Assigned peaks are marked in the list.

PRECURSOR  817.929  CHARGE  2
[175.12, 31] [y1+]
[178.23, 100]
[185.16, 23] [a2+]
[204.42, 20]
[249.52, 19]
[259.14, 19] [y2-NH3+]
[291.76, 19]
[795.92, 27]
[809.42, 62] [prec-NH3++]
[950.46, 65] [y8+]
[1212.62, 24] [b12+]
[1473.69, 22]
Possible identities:
1) VIGTASRPETEAFTR [low]

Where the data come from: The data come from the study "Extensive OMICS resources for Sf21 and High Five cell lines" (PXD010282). Species in the dataset: Spodoptera frugiperda and Trichoplusia ni. Recorded for this sample: strain: High Five; material: cells; extract: tryptic peptides, high pH reversed-phase prefractionated; method: MaxQuant Andromeda peak list, HCD FTMS. Digestion of the proteins employed trypsin. Fragment peaks have been charge-reduced to 1+ wherever their charge could be determined.